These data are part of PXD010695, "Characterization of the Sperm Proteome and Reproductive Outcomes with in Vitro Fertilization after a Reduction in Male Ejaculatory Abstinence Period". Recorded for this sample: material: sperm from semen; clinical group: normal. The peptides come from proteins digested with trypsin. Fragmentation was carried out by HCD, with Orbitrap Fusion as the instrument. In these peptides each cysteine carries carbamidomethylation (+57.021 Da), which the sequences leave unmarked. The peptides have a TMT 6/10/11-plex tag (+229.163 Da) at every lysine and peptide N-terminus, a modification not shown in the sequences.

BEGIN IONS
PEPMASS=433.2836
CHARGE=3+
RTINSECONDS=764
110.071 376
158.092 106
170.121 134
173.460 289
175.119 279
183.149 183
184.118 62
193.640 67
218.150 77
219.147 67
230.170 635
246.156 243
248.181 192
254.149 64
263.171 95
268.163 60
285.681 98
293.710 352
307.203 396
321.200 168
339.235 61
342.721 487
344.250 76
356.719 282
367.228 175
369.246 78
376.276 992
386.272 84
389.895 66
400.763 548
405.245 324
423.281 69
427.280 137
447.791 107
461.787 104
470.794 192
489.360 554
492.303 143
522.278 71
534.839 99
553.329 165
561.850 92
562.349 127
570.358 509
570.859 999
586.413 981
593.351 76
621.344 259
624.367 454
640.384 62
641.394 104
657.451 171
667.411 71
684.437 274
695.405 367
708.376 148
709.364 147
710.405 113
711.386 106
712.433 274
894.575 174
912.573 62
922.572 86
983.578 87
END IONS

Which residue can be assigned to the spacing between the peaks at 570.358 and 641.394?
The gap equals 71.036 and corresponds to alanine (A), which has a residue mass of 71.037.

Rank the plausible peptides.
RPSAAPIK, confident

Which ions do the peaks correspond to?
376.276 (y1); 489.360 (y2); 586.413 (y3); 293.710 (y3++); 657.451 (y4); 912.573 (y7); 386.272 (b1); 193.640 (b1++); 570.358 (b3); 285.681 (b3++); 641.394 (b4); 321.200 (b4++); 712.433 (b5); 356.719 (b5++); 405.245 (b6++); 922.572 (b7); 461.787 (b7++); 553.329 (b3-NH3); 624.367 (b4-NH3); 695.405 (b5-NH3); 684.437 (a5); 894.575 (a7); 427.280 (p-H2O+++); 230.170 (whole tag)

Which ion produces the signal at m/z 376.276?
m/z 376.276 represents y1, namely the last residue (K), charge 1+.

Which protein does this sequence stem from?
Cytoskeleton-associated protein 5 (CKAP5, Q14008), residues 1426 to 1433.